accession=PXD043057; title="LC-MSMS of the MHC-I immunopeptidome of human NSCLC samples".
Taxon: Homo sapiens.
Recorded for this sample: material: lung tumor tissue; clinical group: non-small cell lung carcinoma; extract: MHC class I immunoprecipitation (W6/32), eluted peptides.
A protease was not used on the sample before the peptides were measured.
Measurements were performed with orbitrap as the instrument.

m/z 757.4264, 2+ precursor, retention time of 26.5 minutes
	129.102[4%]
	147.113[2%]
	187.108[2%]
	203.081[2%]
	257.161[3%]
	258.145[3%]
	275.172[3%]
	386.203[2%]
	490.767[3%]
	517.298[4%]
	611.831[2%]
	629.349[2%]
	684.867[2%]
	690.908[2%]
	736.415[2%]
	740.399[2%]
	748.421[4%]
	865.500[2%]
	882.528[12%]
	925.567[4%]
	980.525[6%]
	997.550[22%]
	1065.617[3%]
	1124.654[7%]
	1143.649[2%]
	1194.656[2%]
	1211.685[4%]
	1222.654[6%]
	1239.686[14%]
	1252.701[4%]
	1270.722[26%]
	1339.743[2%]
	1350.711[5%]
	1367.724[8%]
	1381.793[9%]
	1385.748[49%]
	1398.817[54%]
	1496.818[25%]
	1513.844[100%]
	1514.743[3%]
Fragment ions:
129.102: y1-H2O
147.113: y1
187.108: a2
257.161: y2-H2O
258.145: y2-NH3
275.172: y2
386.203: y3-H2O
490.767: b8-NH3²⁺
517.298: y4
611.831: b10-NH3²⁺
690.908: y11-H2O²⁺
748.421: prec-H2O²⁺
865.500: b7-NH3
882.528: b7
980.525: b8-NH3
997.550: b8
1143.649: y9
1211.685: a10
1222.654: b10-NH3
1239.686: b10
1350.711: b11-NH3
1381.793: y11-NH3
1398.817: y11
1513.844: prec
Top candidate: DVRKRVQDLEQK, very high
Molecular formula: C63H112N22O21
Monoisotopic mass: 1512.8372 Da
Precursor error: +0.7 ppm
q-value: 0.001
From protein: Signal transducer and activator of transcription 3 (STAT3, P40763)
Species: Homo sapiens
Observed mass: 1512.838 Da
Order not shown by the fragments: V2-R3, K4-Q7, L9-E10